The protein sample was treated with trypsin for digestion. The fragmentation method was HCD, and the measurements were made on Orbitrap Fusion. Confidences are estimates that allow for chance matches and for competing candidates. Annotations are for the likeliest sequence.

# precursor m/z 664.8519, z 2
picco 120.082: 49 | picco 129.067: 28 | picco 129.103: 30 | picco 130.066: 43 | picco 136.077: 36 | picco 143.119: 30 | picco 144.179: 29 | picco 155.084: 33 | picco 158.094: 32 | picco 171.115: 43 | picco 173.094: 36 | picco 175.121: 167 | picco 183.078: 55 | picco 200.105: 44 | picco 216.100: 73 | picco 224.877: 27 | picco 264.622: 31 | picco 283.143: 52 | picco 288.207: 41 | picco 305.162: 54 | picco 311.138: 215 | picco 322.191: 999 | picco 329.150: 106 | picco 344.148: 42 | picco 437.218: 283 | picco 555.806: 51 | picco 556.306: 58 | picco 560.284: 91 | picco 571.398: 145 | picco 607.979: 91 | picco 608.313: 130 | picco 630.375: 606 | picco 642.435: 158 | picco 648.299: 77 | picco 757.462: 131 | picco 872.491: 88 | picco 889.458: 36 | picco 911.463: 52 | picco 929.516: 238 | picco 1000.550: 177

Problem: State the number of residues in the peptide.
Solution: Number of residues: 13.

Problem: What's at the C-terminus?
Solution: Arginine (R).

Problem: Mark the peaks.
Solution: 929.516 y9, 311.138 b3-H2O, 1000.550 y10, 175.121 y1, 642.435 y6, 571.398 y5, 757.462 y7, 329.150 b3, 872.491 y8, 556.306 y11-H2O 2+ 13C, 183.078 b2-H2O, 555.806 y11-H2O 2+, 288.207 y2, 173.094 a2, 158.094 y1-NH3

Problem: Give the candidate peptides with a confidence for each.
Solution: EAQAGDN[Deamidated]AGLLLR (prob. 0.99)